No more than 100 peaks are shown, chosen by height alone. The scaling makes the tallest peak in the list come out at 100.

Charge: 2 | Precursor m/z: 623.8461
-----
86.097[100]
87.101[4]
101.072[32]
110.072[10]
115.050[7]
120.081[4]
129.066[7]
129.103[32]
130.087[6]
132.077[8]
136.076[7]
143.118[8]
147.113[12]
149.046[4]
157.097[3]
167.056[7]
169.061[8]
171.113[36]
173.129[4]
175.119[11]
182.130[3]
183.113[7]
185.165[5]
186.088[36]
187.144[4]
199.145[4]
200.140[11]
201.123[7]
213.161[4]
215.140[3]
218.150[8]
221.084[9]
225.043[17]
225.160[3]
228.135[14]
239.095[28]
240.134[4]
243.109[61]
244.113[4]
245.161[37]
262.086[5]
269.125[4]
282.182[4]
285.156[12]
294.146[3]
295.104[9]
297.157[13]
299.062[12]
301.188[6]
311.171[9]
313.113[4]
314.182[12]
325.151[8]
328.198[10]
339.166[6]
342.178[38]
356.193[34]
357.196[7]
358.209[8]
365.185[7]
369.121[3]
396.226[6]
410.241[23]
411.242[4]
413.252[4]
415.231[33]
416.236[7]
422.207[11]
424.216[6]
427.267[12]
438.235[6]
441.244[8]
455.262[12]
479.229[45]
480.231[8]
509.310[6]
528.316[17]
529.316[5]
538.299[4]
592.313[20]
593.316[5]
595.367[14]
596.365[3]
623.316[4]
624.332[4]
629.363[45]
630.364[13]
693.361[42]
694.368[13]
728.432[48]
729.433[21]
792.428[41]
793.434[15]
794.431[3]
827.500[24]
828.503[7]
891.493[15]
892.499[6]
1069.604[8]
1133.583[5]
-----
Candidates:
- IGGQVVTIGGM[+15.9949]AK: 99%
Molecular formula: C53H95N15O17S
Monoisotopic mass: 1245.6751 Da
Mass error: +2.0 ppm
Backbone bonds with an ion: 11 of 12
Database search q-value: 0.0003
Taxon: Nitrospira moscoviensis
Precursor neutral mass: 1245.678 Da
Peaks accounted for: y1 at 147.113, y2 at 218.150, y3 at 365.185, y4 at 422.207, y5 at 479.229, y6 at 592.313, y7 at 693.361, y8 at 792.428, y9 at 891.493, b2 at 171.113, b3 at 228.135, b4 at 356.193, b5 at 455.262, y1-H2O at 129.103, y1-NH3 at 130.087, y2-NH3 at 201.123, y3-CH4SO at 301.188, y4-CH4SO at 358.209, y5-CH4SO at 415.231, y6-CH4SO at 528.316, y7-CH4SO at 629.363, y8-CH4SO at 728.432, y9-CH4SO at 827.500, y12-CH4SO at 1069.604, b4-NH3 at 339.166, b5-NH3 at 438.235, a2 at 143.118, a3 at 200.140, a4 at 328.198, a5 at 427.267, GGQ internal at 243.109, GGM[+15.9949] internal at 262.086, GQV internal at 285.156, GGQV internal at 342.178, immonium L/I at 86.097, immonium Q at 101.072, immonium L/I 13C at 87.101, GGQ internal 13C at 244.113, b4 13C at 357.196, y5-CH4SO 13C at 416.236, y5 13C at 480.231, y6-CH4SO 13C at 529.316, y6 13C at 593.316, y7-CH4SO 13C at 630.364, y7 13C at 694.368, y8-CH4SO 13C at 729.433, y8 13C at 793.434, y8 13C2 at 794.431, y9-CH4SO 13C at 828.503, y9 13C at 892.499

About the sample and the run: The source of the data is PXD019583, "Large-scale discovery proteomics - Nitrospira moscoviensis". Sample species: Nitrospira moscoviensis. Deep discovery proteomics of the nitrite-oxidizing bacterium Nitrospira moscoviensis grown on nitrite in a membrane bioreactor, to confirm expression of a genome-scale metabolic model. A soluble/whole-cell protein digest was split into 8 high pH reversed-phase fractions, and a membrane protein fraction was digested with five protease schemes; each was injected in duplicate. Proteins were cut into peptides with trypsin. Recorded on Q Exactive.